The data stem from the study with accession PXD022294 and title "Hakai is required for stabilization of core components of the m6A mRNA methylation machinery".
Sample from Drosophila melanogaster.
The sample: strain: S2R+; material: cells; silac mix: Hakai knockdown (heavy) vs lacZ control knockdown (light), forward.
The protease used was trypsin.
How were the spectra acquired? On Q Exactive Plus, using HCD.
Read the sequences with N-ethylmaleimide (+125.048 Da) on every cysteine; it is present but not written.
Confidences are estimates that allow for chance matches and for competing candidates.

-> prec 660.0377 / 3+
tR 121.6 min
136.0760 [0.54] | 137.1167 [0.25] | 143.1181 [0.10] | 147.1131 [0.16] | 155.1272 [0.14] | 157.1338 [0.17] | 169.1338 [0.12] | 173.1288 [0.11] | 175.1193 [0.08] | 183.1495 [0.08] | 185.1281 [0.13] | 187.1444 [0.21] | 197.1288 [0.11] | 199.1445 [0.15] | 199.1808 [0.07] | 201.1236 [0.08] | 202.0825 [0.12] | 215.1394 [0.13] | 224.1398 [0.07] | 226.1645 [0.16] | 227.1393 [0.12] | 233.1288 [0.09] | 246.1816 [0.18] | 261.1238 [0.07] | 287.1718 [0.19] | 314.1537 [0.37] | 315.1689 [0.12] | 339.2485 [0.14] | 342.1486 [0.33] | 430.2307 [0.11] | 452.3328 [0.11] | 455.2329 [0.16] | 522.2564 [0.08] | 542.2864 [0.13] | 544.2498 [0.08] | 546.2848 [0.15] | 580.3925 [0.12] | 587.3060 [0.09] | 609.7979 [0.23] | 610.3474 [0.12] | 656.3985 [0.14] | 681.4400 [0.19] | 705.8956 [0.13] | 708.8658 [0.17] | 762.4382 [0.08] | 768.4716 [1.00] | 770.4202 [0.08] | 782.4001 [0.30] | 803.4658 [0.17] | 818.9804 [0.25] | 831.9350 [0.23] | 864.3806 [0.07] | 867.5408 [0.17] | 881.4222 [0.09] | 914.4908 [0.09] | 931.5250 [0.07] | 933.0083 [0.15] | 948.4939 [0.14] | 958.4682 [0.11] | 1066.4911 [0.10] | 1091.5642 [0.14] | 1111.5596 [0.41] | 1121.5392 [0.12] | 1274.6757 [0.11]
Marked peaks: 136.0760 Imm-Y, 137.1167 y1-H2O, 155.1272 y1, 157.1338 internal-IA-CO, 185.1281 internal-IA, 226.1645 y2, 314.1537 a2, 339.2485 y3, 342.1486 b2, 430.2307 internal-STQI, 452.3328 y4, 455.2329 b3, 544.2498 internal-K(+8)EDY, 580.3925 y5, 681.4400 y6, 705.8956 y12++, 762.4382 y13++, 768.4716 y7, 818.9804 y14++, 867.5408 y8, 933.0083 y15++, 948.4939 b7, 1111.5596 b8, 1274.6757 y11
Rank 1: LCLLK(+8)EDYVSTQIIAK(+8)
Confidence: 99%
Calculated mass: 1977.0827 Da; Error: +4.3 ppm; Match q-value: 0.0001; From protein: GH11341p (Rpn5, Q9V3Z4); Protein positions: 192-207; Neutral mass: 1977.091 Da; Residues whose order the peaks leave open: E6-D7